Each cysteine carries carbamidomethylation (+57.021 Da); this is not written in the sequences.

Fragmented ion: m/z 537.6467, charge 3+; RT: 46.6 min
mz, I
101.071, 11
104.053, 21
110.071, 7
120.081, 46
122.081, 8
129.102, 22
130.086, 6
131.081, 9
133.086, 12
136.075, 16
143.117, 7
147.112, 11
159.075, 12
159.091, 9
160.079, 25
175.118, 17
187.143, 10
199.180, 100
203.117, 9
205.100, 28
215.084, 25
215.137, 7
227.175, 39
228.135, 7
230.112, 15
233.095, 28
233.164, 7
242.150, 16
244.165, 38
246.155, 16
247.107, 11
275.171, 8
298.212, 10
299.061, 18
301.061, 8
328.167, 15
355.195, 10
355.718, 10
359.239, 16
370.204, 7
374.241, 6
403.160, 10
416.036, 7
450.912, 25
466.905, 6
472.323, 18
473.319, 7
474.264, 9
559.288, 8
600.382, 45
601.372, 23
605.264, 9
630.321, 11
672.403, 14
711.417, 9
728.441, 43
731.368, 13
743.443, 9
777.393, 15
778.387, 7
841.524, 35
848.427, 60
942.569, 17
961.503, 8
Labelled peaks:
* 601.372 = y7+
* 129.102 = y1-H2O+
* 230.112 = b3+
* 672.403 = y8+
* 159.075 = b2+
* 147.112 = y1+
* 743.443 = y9+
* 131.081 = a2+
* 275.171 = y3+
* 374.241 = y4+
* 130.086 = y1-NH3+
Best hit: SAAVAGALGGLAAGAVVAGK (prob. 0.90)
PTMs: none; Bond coverage: 8 of 19; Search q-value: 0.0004; Neutral mass: 1609.918 Da
Likely also present: MTLQQILAR [z=2] - y1+ 175.118, b2+ 233.095, y2+ 246.155, y3+ 359.239, y4+ 472.323, y5+ 600.382, y6+ 728.441, y7+ 841.524, y8+ 942.569

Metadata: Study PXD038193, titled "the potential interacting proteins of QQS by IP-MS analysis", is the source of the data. This sample is of Arabidopsis thaliana origin. Proteolysis was carried out with trypsin. The instrument in this experiment was LTQ; ions were fragmented by HCD.